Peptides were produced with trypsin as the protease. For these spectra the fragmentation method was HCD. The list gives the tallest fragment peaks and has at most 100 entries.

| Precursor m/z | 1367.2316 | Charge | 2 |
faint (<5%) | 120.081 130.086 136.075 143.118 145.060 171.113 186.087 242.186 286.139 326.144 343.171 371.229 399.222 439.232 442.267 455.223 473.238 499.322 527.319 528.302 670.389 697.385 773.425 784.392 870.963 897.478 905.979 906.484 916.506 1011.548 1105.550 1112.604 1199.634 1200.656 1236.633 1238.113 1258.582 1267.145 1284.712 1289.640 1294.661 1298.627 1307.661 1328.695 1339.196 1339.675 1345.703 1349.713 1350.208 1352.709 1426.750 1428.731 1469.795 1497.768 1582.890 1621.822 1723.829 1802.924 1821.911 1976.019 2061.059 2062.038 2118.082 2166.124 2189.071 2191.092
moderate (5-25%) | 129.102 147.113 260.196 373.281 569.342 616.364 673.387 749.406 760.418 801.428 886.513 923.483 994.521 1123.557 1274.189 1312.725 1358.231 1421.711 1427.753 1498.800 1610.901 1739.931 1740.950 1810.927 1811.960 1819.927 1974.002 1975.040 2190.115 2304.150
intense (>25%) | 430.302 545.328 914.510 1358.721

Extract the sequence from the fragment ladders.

In neutral form, the 2+ precursor at m/z 1367.2316 has a mass of 2732.449 Da.

From the C-terminus, the y series, with water plus one proton (19.018) as its origin:
y1 147.113: +128.095 = K
y2 260.196: +113.083 = L/I
y3 373.281: +113.085 = L/I
y4 430.302: +57.021 = G
y5 545.328: +115.026 = a gap consistent with D
y6 616.364: +71.036 = A
y7 673.387: +57.023 = G
y8 760.418: +87.031 = S
y9 923.483: +163.065 = Y
y10 994.521: +71.038 = A
y11 1123.557: +129.036 = E
y12 1236.633: +113.076 = L/I
y13 1307.661: +71.028 = A
y14 1421.711: +114.050 = N
y16 1621.822: +200.111 = a gap (could be L/I + S, or T + V, in either order)
y18 1819.927: +198.105 = a gap (could be P + T, in either order)
Between the last y ion and the whole peptide (MH+): 913.53 = residues left unassigned

The b-ion series, read from the N-terminus, with a start of 1.007 (one proton):
b ion 343.171: +342.164 = a gap (could be R + W, in either order)
b ion 569.342: +226.171 = a gap consistent with L/I + L/I
b ion 670.389: +101.047 = T
b ion 801.428: +131.039 = M
b ion 914.510: +113.082 = L/I
b ion 1011.548: +97.038 = P
b ion 1112.604: +101.056 = T
b ion 1199.634: +87.030 = S
b ion 1312.725: +113.091 = L/I
b ion 1426.750: +114.025 = N
b ion 1739.931: +313.181 = residues left unassigned
b ion 2061.059: +321.128 = residues left unassigned
b ion 2118.082: +57.023 = G
b ion 2304.150: +186.068 = a gap (could be W, or A + D, or E + G, in either order)

The steps fix [gap 342.164][gap 226.171]TMLPTSLNALEAYSGA[gap 115.026]GLLK, where a mass stands for residues that they leave open. Each L may be isoleucine.

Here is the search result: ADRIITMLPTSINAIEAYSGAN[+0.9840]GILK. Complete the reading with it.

342.164 Da is ADR, whose residues add up to 342.165.
226.171 Da is II, whose residues add up to 226.168.
115.026 Da is N[+0.9840], whose residues add up to 115.027.
The peptide's calculated mass is 2732.442 Da.

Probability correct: 0.99
Assignments:
y1 147.113
y2 260.196
y3 373.281
y4 430.302
y5 545.328
y6 616.364
y7 673.387
y8 760.418
y9 923.483
y10 994.521
y11 1123.557
y12 1236.633
y13 1307.661
y14 1421.711
y16 1621.822
y18 1819.927
y24^2+ 1274.189
b3 343.171
b5 569.342
b6 670.389
b7 801.428
b8 914.510
b9 1011.548
b10 1112.604
b11 1199.634
b12 1312.725
b13 1426.750
b14^2+ 749.406
b15 1610.901
b16 1739.931
b17^2+ 905.979
b18 1974.002
b19 2061.059
b20 2118.082
b22 2304.150
y1-H2O 129.102
y1-NH3 130.086
y2-H2O 242.186
y5-NH3 528.302
y11-H2O 1105.550
y18-NH3 1802.924
b3-NH3 326.144
b4-NH3 439.232
b7-NH3 784.392
b8-NH3 897.478
a8 886.513
a15 1582.890
parent-H2O^2+ 1358.231
parent-NH3^2+ 1358.721
GI-CO internal 143.118
SG internal 145.060
GI internal 171.113
NA internal 186.087
PTS internal 286.139
LPTS internal 399.222
immonium Y 136.075
b17^2+ M+1 906.484
b13 M+1 1427.753